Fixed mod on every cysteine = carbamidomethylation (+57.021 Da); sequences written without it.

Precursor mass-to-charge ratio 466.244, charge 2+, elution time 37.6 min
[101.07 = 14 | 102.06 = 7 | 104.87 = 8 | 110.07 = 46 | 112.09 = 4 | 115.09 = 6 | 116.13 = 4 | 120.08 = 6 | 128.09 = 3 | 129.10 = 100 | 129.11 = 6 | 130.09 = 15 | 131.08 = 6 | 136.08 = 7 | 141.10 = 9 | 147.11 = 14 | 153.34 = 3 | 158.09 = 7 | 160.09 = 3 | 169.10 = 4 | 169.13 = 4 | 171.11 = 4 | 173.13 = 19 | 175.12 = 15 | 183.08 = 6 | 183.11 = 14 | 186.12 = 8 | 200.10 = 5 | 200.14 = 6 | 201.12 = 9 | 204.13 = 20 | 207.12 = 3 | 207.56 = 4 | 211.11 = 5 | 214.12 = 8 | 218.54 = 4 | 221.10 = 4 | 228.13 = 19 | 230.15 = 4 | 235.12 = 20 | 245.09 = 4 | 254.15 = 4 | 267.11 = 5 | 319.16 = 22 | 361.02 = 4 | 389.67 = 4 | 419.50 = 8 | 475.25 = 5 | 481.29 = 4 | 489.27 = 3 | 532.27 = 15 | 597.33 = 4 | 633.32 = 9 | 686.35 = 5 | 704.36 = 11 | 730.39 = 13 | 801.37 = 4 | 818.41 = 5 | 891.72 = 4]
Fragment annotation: 147.11 = y(1) | 204.13 = y(2) | 319.16 = y(3) | 475.25 = y(5) | 532.27 = y(6) | 633.32 = y(7) | 704.36 = y(8) | 228.13 = b(2) | 129.10 = y(1)-H2O | 130.09 = y(1)-NH3 | 186.12 = y(2)-H2O | 686.35 = y(8)-H2O | 801.37 = y(9)-NH3 | 211.11 = b(2)-NH3 | 200.14 = a(2) | 214.12 = internal GGV
Suggested sequence: INATGGVN(+0.98)GK
Posterior probability: 0.99
Elemental formula: C38H66N12O15
Calculated monoisotopic mass: 930.4771 Da
Intensity explained: 45%
Backbone bonds with an ion: 7 of 9
Precursor neutral mass: 930.473 Da
Order not fixed by the main ion series: I1-N2, G6-V7

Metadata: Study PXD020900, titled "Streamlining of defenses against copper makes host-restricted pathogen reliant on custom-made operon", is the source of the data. The sample material stems from Bordetella bronchiseptica. The sample: material: cells; medium: Stainer-Scholte medium. Enzyme used for proteolysis: trypsin. The spectra were recorded on Q Exactive.